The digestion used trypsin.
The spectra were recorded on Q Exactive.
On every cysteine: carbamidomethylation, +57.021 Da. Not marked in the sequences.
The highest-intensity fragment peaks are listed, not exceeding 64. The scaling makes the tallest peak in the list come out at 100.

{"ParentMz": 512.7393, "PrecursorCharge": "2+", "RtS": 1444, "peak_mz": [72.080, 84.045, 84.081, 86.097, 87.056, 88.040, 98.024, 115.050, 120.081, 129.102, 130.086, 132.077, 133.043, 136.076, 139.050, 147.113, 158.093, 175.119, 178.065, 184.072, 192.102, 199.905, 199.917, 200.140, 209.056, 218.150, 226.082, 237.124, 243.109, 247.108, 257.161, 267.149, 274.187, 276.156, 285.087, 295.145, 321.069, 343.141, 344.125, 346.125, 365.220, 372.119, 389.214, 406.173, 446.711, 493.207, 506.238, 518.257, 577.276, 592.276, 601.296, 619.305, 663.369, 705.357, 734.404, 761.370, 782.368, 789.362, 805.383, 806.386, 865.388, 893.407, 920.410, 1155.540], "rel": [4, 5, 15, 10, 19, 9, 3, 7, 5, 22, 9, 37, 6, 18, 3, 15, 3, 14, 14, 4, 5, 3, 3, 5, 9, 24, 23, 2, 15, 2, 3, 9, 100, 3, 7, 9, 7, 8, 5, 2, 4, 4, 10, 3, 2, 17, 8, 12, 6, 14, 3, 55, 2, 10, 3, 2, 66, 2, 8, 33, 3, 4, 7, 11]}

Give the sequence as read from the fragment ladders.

At charge 2+, a precursor m/z of 512.7393 gives a neutral mass of 1023.464 Da.

Beginning at water plus a proton (19.018), read the y ions from the C-terminus:
y1 175.119: +156.101 = R
y2 274.187: +99.068 = V
y3 389.214: +115.027 = D
y4 518.257: +129.043 = E
y5 619.305: +101.048 = T
y6 782.368: +163.063 = Y
Taking the last y ion from MH+ leaves 242.10 = a gap (could be N + Q, in either order)

Take a proton (1.007) as the start and read the b series from the N-terminus:
b2 243.109: +242.102 = a gap (could be N + Q, in either order)
b3 406.173: +163.064 = Y

What the steps support is (242.102 Da)YTEDVR; they leave the rest open.

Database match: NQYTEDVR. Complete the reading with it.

242.102 Da is NQ, whose residues add up to 242.102.
The whole peptide comes to 1023.462 Da, against 1023.464 measured.

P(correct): 0.99
Marked peaks: 175.119 (y1), 274.187 (y2), 389.214 (y3), 518.257 (y4), 619.305 (y5), 782.368 (y6), 243.109 (b2), 406.173 (b3), 158.093 (y1-NH3), 257.161 (y2-NH3), 601.296 (y5-H2O), 893.407 (y7-NH3), 446.711 (y7-H2O^2), 226.082 (b2-NH3), 87.056 (a1), 346.125 (internal TED), 72.080 (imm. V), 84.045 (imm. E-H2O), 88.040 (imm. D), 136.076 (imm. Y)
Likely also present: CCIVGCEK, charge 2, m/z 513.21; its peaks: 147.113 (y1), 276.156 (y2), 321.069 (b2), 493.207 (y4), 592.276 (y5), 705.357 (y6), 865.388 (y7)